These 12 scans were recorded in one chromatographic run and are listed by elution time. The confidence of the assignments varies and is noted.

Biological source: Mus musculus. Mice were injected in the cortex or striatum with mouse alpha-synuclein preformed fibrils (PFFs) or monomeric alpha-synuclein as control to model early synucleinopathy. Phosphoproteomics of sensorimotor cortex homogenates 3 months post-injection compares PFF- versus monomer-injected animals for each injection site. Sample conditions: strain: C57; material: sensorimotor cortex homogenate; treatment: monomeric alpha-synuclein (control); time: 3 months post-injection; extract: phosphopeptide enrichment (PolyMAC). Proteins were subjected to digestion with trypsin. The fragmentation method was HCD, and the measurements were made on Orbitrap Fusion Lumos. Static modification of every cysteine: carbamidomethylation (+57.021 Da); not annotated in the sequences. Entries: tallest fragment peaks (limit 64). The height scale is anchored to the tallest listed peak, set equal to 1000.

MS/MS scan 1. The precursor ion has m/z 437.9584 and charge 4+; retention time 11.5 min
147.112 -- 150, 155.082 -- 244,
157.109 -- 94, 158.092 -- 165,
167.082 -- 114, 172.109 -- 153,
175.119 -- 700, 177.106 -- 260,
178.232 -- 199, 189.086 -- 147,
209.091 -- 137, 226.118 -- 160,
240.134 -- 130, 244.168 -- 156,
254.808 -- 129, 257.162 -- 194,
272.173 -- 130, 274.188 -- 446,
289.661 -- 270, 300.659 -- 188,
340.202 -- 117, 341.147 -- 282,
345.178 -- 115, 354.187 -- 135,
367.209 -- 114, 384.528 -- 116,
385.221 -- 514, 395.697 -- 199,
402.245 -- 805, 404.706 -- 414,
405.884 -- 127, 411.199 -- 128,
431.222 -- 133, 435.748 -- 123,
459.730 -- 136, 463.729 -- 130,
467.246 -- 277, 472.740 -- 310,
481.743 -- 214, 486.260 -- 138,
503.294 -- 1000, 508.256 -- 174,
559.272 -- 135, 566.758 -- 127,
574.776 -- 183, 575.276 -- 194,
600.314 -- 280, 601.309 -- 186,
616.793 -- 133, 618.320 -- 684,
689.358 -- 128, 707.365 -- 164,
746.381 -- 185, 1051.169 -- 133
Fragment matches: 175.119: y1, 274.188: y2, 402.245: y3, 503.294: y4, 618.320: y5, 689.358: y6, 345.178: y6++, 746.381: y7, 472.740: y9++, 601.309: y11++, 157.109: y1-H2O, 158.092: y1-NH3, 257.162: y2-NH3, 385.221: y3-NH3, 600.314: y5-H2O, 300.659: y5-H2O++, 289.661: b5-H3PO4++, 707.365: b6-H3PO4, 354.187: b6-H3PO4++, 404.706: b7-H3PO4++, 481.743: b9-H3PO4++, 574.776: b11-H3PO4++, 155.082: int. PG, 226.118: int. PGA, 341.147: int. PGAD, 575.276: b11-H3PO4++ 13C
Leading candidate: RS(+79.97)HSKETPGADTQVR
Assignment confidence: possible
Runners-up: RSHS(+79.97)KETPGADTQVR - unlikely; RSHSKET(+79.97)PGADTQVR - unlikely

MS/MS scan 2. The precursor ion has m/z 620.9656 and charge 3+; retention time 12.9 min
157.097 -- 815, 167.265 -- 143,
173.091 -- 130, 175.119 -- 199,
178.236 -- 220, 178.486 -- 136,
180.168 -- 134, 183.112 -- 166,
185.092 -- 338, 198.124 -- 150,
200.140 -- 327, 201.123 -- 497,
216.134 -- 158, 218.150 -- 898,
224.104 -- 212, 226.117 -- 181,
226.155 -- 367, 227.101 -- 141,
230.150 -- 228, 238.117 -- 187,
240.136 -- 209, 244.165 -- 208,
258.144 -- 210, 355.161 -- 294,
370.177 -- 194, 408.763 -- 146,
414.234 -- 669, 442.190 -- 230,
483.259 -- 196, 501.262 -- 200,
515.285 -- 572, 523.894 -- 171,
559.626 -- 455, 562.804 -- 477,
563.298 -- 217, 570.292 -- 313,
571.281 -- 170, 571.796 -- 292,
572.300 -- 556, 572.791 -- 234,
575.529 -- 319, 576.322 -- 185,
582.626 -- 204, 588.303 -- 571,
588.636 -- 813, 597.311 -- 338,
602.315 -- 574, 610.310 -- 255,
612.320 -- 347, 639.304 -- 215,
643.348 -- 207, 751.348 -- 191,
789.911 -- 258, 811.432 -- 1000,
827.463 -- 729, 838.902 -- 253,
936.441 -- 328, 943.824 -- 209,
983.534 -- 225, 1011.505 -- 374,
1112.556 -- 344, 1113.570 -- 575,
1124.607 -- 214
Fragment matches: 218.150: y2, 515.285: y5, 258.144: y5++, 602.315: y6, 827.463: y8, 414.234: y8++, 1124.607: y11, 562.804: y11++, 838.902: y16++, 185.092: b2, 442.190: b5, 570.292: b6, 200.140: y2-H2O, 201.123: y2-NH3, 597.311: y12-H3PO4++, 789.911: y16-H3PO4++, 224.104: b3-H2O, 639.304: b7-H3PO4, 936.441: b10-H3PO4, 157.097: a2, 588.303: precursor-H3PO4+++, 198.124: int. KS-H2O, 216.134: int. KS, 226.155: int. PK, 227.101: int. EP, 355.161: int. PGEA, 483.259: int. PGEAK, 588.636: precursor-H3PO4+++ 13C
Leading candidate: SPGEAKS(+79.97)PAEPKSPAEAK
Assignment confidence: probable
Monoisotopic mass: 1859.8666 Da | Matched intensity: 55%

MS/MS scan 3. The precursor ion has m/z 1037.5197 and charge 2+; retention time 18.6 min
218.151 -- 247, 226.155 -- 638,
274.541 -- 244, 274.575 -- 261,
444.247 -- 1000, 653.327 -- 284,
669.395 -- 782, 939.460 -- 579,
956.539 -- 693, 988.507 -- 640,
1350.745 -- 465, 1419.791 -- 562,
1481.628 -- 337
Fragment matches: 218.151: y2, 444.247: y4, 669.395: y6, 1350.745: y12, 1419.791: y13-H3PO4, 226.155: int. PK
Leading candidate: SPM(+15.99)PKS(+79.97)PVEEVKPKPEAK
Assignment confidence: likely
Runners-up: S(+79.97)PM(+15.99)PKSPVEEVKPKPEAK - unlikely

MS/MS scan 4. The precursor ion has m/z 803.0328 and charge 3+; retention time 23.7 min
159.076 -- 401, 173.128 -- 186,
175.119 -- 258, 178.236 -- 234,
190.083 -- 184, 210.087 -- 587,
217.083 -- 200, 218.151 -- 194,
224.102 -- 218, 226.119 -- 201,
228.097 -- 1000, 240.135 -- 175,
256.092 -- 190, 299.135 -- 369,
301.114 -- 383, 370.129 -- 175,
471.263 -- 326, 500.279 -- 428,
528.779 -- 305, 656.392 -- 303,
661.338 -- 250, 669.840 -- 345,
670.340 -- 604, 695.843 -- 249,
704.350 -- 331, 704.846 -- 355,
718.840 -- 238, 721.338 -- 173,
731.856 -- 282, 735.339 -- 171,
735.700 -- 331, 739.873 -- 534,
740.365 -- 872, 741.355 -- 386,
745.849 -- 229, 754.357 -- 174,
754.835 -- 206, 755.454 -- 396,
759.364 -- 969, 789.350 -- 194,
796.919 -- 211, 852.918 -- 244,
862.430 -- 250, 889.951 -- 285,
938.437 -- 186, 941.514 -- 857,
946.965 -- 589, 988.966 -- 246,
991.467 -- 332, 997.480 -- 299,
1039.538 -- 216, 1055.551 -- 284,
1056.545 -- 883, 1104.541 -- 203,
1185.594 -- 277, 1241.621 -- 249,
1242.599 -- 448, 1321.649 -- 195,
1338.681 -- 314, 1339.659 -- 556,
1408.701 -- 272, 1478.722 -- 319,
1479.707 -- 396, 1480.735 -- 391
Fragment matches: 218.151: y2, 500.279: y5, 656.392: y6, 755.454: y7, 941.514: y9, 471.263: y9++, 1055.551: y10, 1241.621: y12, 1338.681: y13, 669.840: y13++, 721.338: y21+++, 159.076: b2, 1321.649: y13-NH3, 661.338: y13-NH3++, 704.350: y14-H3PO4++, 1478.722: y15-H3PO4, 739.873: y15-H3PO4++, 228.097: b3-H2O, 299.135: b4-H2O, 301.114: int. DGQ, 704.846: y14-H3PO4++ 13C
Leading candidate: ASSATDGQLAS(+79.97)PGENGEVRPGQAK
Assignment confidence: probable
Monoisotopic mass: 2406.0813 Da | Matched intensity: 36%

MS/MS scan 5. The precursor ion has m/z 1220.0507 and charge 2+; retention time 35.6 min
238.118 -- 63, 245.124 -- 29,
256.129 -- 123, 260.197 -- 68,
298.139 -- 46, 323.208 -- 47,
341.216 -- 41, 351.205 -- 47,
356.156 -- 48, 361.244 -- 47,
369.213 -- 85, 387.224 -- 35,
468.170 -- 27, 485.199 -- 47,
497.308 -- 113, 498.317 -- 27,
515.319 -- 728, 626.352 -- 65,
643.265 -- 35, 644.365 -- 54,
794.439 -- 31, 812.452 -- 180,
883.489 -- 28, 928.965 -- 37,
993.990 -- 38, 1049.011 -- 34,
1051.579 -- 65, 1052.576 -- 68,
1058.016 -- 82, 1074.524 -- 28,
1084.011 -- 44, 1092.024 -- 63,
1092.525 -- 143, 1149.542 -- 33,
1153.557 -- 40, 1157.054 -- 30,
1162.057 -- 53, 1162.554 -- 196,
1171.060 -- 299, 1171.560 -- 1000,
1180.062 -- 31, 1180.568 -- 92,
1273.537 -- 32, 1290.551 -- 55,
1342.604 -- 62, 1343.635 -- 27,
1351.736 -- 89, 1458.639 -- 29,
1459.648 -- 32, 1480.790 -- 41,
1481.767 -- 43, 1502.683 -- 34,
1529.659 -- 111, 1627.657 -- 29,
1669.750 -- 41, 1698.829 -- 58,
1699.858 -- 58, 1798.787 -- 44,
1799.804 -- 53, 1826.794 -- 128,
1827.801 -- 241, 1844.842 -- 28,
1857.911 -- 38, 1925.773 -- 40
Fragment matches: 260.197: y2, 361.244: y3, 515.319: y5, 644.365: y6, 812.452: y8, 883.489: y9, 1051.579: y11, 1351.736: y14, 1480.790: y15, 1698.829: y17, 928.965: y19++, 1627.657: b16, 497.308: y5-H2O, 626.352: y6-H2O, 794.439: y8-H2O, 1049.011: y21-NH3++, 1092.024: y22-H3PO4++, 356.156: b4-H3PO4, 485.199: b5-H3PO4, 643.265: b7-H3PO4, 1290.551: b13-H3PO4, 1458.639: b15-H3PO4, 1529.659: b16-H3PO4, 1826.794: b19-H3PO4, 1171.060: precursor-H3PO4++, 238.118: int. PGT-H2O, 256.129: int. PGT, 298.139: int. PAE, 369.213: int. PGTL, 1052.576: y11 13C, 1092.525: y22-H3PO4++ 13C, 1459.648: b15-H3PO4 13C, 1827.801: b19-H3PO4 13C
Leading candidate: TGS(+79.97)QEGTSMEGSRPAAPAEPGTLK
Assignment confidence: likely
Runners-up: T(+79.97)GSQEGTSMEGSRPAAPAEPGTLK - unlikely; TGSQEGT(+79.97)SMEGSRPAAPAEPGTLK - unlikely

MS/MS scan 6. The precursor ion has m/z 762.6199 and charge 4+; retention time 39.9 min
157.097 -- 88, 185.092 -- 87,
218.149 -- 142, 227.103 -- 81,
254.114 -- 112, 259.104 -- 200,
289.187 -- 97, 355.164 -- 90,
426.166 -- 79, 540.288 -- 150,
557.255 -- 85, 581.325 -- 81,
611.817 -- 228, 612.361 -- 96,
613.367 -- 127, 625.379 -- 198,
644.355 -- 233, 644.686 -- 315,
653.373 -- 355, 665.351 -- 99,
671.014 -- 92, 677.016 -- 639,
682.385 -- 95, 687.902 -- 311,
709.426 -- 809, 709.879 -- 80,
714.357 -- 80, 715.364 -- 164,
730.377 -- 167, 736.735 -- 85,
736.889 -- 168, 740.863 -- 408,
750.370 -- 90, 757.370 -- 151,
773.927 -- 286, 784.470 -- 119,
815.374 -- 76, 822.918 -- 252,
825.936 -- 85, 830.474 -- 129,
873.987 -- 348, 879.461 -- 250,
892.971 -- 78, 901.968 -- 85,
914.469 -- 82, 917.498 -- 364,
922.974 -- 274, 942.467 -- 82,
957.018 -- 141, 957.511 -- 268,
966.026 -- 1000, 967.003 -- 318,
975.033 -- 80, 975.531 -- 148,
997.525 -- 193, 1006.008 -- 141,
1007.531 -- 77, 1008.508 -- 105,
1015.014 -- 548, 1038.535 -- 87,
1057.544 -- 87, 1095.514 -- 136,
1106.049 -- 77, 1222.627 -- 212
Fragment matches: 218.149: y2, 289.187: y3, 613.367: y6, 1095.514: y10, 540.288: b5, 653.373: b6, 879.461: b8, 1007.531: b9, 682.385: y7-H3PO4, 997.525: y10-H3PO4, 625.379: a6
Leading candidate: ARPSQLPEQSSSAQQNGSVSDIS(+79.97)PVQAAK
Assignment confidence: likely
Runners-up: ARPSQLPEQSSSAQQNGSVS(+79.97)DISPVQAAK - unlikely

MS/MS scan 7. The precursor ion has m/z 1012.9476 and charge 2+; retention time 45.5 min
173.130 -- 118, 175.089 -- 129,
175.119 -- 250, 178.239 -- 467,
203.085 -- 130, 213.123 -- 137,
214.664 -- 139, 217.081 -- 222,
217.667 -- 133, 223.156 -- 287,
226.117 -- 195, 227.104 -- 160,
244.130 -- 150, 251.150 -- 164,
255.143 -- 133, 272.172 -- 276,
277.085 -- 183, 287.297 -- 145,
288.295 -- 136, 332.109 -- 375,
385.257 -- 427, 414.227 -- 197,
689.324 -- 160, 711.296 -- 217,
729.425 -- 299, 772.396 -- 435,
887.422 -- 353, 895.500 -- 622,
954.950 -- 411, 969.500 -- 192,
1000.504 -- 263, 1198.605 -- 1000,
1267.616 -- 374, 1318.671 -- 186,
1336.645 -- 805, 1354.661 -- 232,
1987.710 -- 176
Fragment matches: 175.119: y1, 272.172: y2, 385.257: y3, 772.396: y7, 887.422: y8, 1000.504: y9, 1198.605: y11, 255.143: y2-NH3, 1354.661: y13-H3PO4, 332.109: int. TDD
Leading candidate: (+42.01)-ATDDKSS(+79.97)PTLDSANDLPR
Assignment confidence: probable
Runners-up: (+42.01)-ATDDKS(+79.97)SPTLDSANDLPR - unlikely
Monoisotopic mass: 2023.8736 Da | Matched intensity: 36%

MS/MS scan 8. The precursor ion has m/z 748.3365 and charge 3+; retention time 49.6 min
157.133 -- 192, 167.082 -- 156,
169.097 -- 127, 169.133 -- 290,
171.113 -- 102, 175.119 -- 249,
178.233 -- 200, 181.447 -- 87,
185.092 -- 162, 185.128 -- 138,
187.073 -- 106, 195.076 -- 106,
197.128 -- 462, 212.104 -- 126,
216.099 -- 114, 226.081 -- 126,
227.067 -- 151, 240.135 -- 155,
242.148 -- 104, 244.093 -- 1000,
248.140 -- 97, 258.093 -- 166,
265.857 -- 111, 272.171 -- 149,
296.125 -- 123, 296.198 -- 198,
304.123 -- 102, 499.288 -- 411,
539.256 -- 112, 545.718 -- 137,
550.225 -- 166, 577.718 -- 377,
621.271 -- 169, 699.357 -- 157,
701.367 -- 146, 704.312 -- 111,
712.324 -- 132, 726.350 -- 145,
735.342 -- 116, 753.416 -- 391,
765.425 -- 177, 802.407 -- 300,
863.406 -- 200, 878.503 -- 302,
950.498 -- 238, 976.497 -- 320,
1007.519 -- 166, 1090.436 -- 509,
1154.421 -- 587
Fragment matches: 550.225: y4, 621.271: y5, 1154.421: y9, 577.718: y9++, 185.128: b2, 242.148: b3, 735.342: b7, 863.406: b8, 976.497: b9, 1090.436: y9-CH4SO, 545.718: y9-CH4SO++, 765.425: b8-H3PO4, 878.503: b9-H3PO4, 157.133: a2
Leading candidate: ALGS(+79.97)PTKQLLPCEM(+15.99)ACNEK
Assignment confidence: likely
Runners-up: ALGSPT(+79.97)KQLLPCEM(+15.99)ACNEK - unlikely

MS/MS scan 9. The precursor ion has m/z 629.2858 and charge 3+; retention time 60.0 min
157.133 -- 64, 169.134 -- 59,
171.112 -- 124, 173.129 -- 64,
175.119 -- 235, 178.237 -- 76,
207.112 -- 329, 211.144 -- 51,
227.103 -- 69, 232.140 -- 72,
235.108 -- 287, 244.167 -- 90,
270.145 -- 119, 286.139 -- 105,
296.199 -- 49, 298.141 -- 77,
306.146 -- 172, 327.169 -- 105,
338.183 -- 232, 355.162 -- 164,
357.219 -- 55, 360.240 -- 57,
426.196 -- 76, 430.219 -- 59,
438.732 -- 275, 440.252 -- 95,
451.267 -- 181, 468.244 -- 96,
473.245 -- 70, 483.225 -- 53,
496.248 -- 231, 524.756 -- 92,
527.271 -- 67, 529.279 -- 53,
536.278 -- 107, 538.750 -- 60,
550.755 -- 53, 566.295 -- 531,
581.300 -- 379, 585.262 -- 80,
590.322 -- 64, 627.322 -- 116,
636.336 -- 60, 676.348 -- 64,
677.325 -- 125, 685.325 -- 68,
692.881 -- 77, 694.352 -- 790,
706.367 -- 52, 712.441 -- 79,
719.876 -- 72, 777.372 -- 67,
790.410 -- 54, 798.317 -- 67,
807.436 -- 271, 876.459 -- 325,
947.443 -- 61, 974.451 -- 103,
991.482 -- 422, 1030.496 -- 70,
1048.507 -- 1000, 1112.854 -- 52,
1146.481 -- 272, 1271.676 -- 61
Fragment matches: 175.119: y1, 232.140: y2, 360.240: y3, 590.322: y5, 550.755: y9++, 235.108: b2, 306.146: b3, 585.262: y10-H3PO4++, 685.325: y12-H3PO4++, 777.372: y14-H3PO4++, 207.112: a2
Leading candidate: YAALSLS(+79.97)ETS(+79.97)LTEKGR
Assignment confidence: possible
Runners-up: YAALSLS(+79.97)ET(+79.97)SLTEKGR - possible; YAALSLSET(+79.97)S(+79.97)LTEKGR - unlikely

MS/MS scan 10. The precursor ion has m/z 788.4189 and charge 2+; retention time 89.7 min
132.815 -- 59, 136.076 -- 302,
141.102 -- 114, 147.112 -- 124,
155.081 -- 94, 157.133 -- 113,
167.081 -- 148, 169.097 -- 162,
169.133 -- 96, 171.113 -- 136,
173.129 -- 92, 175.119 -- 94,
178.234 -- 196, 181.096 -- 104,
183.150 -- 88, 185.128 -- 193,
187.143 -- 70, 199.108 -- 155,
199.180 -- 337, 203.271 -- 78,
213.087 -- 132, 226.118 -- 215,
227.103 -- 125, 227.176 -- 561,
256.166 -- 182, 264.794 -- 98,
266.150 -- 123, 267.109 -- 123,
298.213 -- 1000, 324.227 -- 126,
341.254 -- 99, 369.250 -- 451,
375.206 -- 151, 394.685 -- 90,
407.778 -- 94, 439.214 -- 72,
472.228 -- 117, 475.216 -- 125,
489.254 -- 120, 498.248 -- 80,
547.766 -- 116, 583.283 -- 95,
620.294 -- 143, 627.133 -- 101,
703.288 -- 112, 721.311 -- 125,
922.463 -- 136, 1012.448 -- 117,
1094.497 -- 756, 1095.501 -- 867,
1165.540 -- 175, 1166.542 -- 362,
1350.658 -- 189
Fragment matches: 147.112: y1, 375.206: y3, 489.254: y4, 620.294: y5, 1094.497: y9, 1165.540: y10, 583.283: y10++, 227.176: b2, 298.213: b3, 472.228: y4-NH3, 199.180: a2, 256.166: int. ALA, 369.250: int. LALA, 475.216: int. PTFE, 1095.501: y9 13C
Leading candidate: ILALAPTFEMNPMK
Assignment confidence: confident
Monoisotopic mass: 1574.8201 Da | Matched intensity: 51%

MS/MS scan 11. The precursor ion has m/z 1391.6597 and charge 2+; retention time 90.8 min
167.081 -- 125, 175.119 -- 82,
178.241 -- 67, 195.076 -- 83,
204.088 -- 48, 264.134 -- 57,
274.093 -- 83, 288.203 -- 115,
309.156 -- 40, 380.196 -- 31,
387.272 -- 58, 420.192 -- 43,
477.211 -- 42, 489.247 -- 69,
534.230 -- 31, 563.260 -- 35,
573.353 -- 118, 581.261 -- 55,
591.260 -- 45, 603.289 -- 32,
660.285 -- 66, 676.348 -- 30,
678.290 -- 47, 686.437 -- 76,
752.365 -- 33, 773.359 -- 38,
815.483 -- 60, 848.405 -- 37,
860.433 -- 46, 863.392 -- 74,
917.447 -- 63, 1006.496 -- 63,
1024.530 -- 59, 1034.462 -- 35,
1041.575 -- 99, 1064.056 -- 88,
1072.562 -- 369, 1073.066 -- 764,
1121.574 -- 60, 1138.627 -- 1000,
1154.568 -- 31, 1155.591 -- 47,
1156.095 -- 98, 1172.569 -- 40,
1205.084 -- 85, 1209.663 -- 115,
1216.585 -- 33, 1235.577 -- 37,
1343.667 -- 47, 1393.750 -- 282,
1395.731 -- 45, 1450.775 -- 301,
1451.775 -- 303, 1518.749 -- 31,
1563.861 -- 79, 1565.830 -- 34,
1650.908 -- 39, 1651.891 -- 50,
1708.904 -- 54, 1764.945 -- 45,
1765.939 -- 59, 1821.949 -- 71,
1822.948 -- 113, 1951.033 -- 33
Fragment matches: 175.119: y1, 288.203: y2, 387.272: y3, 573.353: y4, 686.437: y5, 815.483: y6, 1041.575: y8, 1138.627: y9, 1209.663: y10, 1393.750: y12, 1450.775: y13, 1563.861: y14, 1650.908: y15, 1764.945: y17, 1821.949: y18, 1072.562: y21++, 1064.056: y21-NH3++, 1155.591: y23-H3PO4++, 863.392: b9-H3PO4, 1034.462: b12-H3PO4, 380.196: int. PPQG, 752.365: int. PPEEIW, 1073.066: y21++ 13C, 1156.095: y23-H3PO4++ 13C, 1451.775: y13 13C, 1765.939: y17 13C, 1822.948: y18 13C
Leading candidate: TGSEPS(+79.97)PPQGGGSLGPSAPPEEIWVLR
Assignment confidence: likely
Runners-up: TGS(+79.97)EPSPPQGGGSLGPSAPPEEIWVLR - unlikely; T(+79.97)GSEPSPPQGGGSLGPSAPPEEIWVLR - unlikely

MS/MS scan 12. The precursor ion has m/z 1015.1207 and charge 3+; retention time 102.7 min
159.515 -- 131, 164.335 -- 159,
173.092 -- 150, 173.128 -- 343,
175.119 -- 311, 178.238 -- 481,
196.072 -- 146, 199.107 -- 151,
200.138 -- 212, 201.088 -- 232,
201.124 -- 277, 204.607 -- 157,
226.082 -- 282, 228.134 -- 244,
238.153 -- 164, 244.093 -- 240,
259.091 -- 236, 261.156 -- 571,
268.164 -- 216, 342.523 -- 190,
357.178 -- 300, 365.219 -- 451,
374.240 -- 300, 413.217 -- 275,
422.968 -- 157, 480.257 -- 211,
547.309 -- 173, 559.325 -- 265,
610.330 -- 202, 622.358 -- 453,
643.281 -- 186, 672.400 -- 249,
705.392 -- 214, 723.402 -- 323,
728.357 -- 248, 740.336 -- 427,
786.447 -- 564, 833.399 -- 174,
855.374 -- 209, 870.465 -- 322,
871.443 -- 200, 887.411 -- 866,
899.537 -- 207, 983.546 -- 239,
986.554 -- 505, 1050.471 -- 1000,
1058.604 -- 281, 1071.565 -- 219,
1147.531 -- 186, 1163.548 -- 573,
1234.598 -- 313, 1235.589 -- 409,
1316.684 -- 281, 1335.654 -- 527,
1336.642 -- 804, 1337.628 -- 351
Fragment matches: 175.119: y1, 480.257: y4, 740.336: y6, 887.411: y7, 1050.471: y8, 1163.548: y9, 1234.598: y10, 1335.654: y11, 244.093: b3-H3PO4, 357.178: b4-H3PO4
Leading candidate: S(+79.97)SSISS(+79.97)IDKDSKEAITALYFMESFAR
Assignment confidence: unlikely
Runners-up: S(+79.97)SSISSIDKDS(+79.97)KEAITALYFMESFAR - unlikely; S(+79.97)SSIS(+79.97)SIDKDSKEAITALYFMESFAR - unlikely; SSS(+79.97)ISS(+79.97)IDKDSKEAITALYFMESFAR - unlikely
Probably co-isolated: TVPPAVTGVTFLSGGQSEEEASINLNAINK/3 at m/z 1015.19, with 201.124: b2, 261.156: y2, 374.240: y3, 672.400: y6, 723.402: b8, 786.447: y7